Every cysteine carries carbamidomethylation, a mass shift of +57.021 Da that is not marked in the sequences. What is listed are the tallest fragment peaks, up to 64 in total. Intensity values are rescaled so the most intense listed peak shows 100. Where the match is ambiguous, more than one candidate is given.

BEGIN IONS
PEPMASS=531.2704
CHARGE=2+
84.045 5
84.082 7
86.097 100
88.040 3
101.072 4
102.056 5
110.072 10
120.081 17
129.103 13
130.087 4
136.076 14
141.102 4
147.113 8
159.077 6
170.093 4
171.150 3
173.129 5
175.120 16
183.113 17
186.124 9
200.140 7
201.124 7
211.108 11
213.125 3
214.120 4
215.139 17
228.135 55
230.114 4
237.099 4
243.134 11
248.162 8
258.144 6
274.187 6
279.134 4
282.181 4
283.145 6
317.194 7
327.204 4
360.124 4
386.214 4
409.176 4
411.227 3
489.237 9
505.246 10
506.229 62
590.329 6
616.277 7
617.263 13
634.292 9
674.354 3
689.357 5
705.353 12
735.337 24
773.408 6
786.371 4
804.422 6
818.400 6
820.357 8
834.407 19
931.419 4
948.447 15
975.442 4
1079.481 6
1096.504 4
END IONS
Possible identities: not identified

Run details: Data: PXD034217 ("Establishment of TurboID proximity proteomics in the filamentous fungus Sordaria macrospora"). Sample organism: Sordaria macrospora. Experimental condition: material: mycelium; medium: Sordaria Westergaard's medium with 50 nM biotin and 40 mg/L arginine; time: 4 days growth; treatment: biotin boost 10 µM, 30 min; extract: biotin affinity purification (Strep-Tactin). The protease used was trypsin. Run on Q Exactive HF. Charge deconvolution was applied to those fragments whose charge was readable.